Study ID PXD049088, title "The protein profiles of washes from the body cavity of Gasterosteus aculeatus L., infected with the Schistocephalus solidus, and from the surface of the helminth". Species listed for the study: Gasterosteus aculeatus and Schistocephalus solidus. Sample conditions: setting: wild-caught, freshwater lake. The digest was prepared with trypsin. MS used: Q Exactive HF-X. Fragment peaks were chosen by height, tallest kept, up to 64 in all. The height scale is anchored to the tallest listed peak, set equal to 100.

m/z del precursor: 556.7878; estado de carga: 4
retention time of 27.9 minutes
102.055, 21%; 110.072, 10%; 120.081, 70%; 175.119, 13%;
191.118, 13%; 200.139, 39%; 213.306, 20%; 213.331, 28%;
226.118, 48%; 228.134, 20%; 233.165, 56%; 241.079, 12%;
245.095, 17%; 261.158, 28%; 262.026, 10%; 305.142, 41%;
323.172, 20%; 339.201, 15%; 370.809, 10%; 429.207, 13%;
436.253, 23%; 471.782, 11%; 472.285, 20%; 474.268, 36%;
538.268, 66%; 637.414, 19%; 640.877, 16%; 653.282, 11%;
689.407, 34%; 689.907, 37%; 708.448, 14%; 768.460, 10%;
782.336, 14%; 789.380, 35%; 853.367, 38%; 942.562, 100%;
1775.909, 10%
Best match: NINSC(cam)EEPPQIPHAVIIHR
Reliability: probable
Modified residues: carbamidomethylation on C5 | Share of listed intensity explained: 43% | Bonds covered: 8 of 18 | Measured neutral mass: 2223.122 Da | Stretches of unproven order: N1-I2, N3-S4, C5-E7, P9-I11, P12-H13, V15-H18
Assigned peaks: 102.055 immonium E, 110.072 immonium H, 175.119 y1, 200.139 a2, 228.134 b2, 261.158 y4-NH3^2+, 323.172 int. PPQ, 339.201 int. PQI, 429.207 b4, 436.253 int. PPQI, 471.782 y8^2+, 637.414 y5, 640.877 y11^2+, 689.407 y12^2+, 689.907 y12^2+ 13C, 708.448 y6, 942.562 y8